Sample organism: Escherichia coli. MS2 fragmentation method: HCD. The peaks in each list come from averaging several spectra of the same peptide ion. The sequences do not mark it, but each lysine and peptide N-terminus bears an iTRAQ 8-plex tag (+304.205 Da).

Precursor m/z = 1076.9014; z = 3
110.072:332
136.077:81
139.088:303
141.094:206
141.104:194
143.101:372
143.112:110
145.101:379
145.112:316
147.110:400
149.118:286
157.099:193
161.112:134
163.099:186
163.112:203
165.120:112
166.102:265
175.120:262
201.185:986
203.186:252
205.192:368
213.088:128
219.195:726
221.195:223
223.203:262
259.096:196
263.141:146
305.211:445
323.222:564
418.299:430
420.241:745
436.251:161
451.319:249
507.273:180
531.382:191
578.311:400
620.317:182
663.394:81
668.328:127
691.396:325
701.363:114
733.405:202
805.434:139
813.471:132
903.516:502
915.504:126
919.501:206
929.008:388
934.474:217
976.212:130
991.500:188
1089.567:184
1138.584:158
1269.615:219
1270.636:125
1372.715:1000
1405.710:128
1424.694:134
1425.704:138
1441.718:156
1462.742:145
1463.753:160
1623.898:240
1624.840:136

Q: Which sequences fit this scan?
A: DSAINEGFNTAKPWADAVISNRPF
Estimated confidence: very strong, 99%

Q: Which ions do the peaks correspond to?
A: {"1372.715": "y12", "420.241": "b1", "903.516": "y8", "305.211": "tag ion", "578.311": "b3", "929.008": "b12 2+", "691.396": "b4", "934.474": "b6", "733.405": "y6", "991.500": "b7", "1089.567": "y10", "620.317": "y5", "507.273": "b2", "1138.584": "b8", "263.141": "y2", "805.434": "b5", "1425.704": "b11 13C", "1424.694": "b11", "1405.710": "b21 2+", "663.394": "a4"}

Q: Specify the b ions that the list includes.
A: b1, b2, b3, b4, b5, b6, b7, b8, b11, b12 and b21.

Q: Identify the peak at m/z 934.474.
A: m/z 934.474 represents b6, namely the first 6 residues (DSAINE), charge 1+.

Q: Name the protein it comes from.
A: Putative acyl-CoA thioester hydrolase YbhC (ybhC, P46130), residues 361 to 384.